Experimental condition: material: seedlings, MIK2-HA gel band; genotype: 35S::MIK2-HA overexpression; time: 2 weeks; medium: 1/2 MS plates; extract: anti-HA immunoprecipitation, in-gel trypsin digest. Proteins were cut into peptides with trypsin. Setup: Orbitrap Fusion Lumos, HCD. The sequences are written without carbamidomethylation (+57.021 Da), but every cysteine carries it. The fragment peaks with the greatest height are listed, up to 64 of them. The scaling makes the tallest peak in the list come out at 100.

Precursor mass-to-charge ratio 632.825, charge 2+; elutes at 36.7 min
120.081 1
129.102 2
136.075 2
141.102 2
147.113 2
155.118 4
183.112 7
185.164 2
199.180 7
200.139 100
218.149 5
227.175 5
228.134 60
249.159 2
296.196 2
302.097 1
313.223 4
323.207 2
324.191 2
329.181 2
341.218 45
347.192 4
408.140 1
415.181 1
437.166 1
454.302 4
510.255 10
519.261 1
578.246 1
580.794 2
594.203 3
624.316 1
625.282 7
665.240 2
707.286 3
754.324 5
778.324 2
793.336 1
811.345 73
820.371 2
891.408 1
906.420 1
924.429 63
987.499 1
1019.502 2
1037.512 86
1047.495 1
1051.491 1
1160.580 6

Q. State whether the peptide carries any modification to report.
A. None.

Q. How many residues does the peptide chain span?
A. 11 residues in total.

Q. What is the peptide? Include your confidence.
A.
* NILLGEDYEAK (prob. 0.99)

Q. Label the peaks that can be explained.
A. 129.102 [y1-H2O] | 136.075 [imm(Y)] | 147.113 [y1] | 199.180 [IL-CO internal] | 200.139 [a2] | 218.149 [y2] | 227.175 [IL internal] | 228.134 [b2] | 302.097 [GED internal] | 313.223 [a3] | 323.207 [b3-H2O] | 324.191 [b3-NH3] | 329.181 [y3-H2O] | 341.218 [b3] | 347.192 [y3] | 408.140 [EDY internal] | 415.181 [LGED internal] | 454.302 [b4] | 510.255 [y4] | 519.261 [y9++] | 624.316 [precursor-NH3++] | 625.282 [y5] | 754.324 [y6] | 793.336 [y7-H2O] | 811.345 [y7] | 906.420 [y8-H2O] | 924.429 [y8] | 1019.502 [y9-H2O] | 1037.512 [y9] | 1047.495 [b9]

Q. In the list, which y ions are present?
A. y1, y2, y3, y4, y5, y6, y7, y8 and y9.

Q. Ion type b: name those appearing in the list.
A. b2, b3, b4 and b9.

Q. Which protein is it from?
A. MDIS1-interacting receptor like kinase 2 (MIK2, Q8VZG8), residues 910 to 920; it is shared, with other genes numbering 4.

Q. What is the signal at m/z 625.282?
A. The annotation at m/z 625.282 is y5, which stands for the last 5 residues (DYEAK), charge 1+.